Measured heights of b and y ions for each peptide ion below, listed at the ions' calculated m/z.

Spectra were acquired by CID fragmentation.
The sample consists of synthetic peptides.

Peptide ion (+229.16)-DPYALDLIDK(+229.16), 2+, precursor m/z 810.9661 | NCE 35
345.197	70	b1
376.276	86	y1
442.250	3	b2
473.295	3	y6^2
491.303	26	y2
604.387	19	y3
605.313	16	b3
638.871	7	y9^2
676.350	29	b4
717.471	79	y4
789.434	37	b5
832.498	32	y5
904.461	81	b6
945.582	22	y6
1016.619	16	y7
1017.545	23	b7
1130.630	17	b8
1179.682	4	y8
1245.656	76	b9
1276.735	100	y9

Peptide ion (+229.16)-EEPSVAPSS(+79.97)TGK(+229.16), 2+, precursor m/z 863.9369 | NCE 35
359.213	16	b1
376.276	25	y1
433.297	7	y2
488.255	55	b2
534.345	30	y3
571.786	1	y9^2
585.308	4	b3
620.313	2	y10^2
672.340	13	b4
684.834	3	y11^2
701.343	9	y4
771.409	100	b5
788.375	23	y5
842.446	90	b6
885.428	32	y6
939.498	2	b7
956.465	58	y7
1026.531	5	b8
1055.534	3	y8
1142.566	14	y9
1239.618	24	y10
1294.577	1	b10
1351.598	5	b11
1368.661	5	y11

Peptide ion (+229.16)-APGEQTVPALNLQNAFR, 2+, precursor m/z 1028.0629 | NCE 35
301.207	6	b1
455.282	1	b3
507.267	2	y4
584.324	10	b4
635.326	2	y5
712.383	6	b5
748.410	3	y6
813.430	16	b6
862.453	7	y7
877.963	16	y16^2
912.499	32	b7
975.537	4	y8
1046.574	2	y9
1080.589	3	b9
1143.627	100	y10
1193.673	3	b10
1242.695	10	y11
1307.716	2	b11
1343.743	10	y12
1420.800	2	b12
1471.802	8	y13
1548.858	1	b13
1600.844	1	y14
1657.866	2	y15
1754.918	34	y16
1881.007	2	b16

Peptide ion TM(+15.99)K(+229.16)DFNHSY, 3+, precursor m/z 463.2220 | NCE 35
182.081	8	y1
249.090	11	b2
269.113	9	y2
303.678	19	b3^2
334.145	3	y5^2
361.191	22	b4^2
391.659	4	y6^2
406.172	5	y3
434.725	9	b5^2
491.747	3	b6^2
520.215	14	y4
560.276	19	b7^2
570.288	100	y7^2
603.792	24	b8^2
606.348	1	b3
643.805	11	y8^2
667.283	11	y5
782.310	11	y6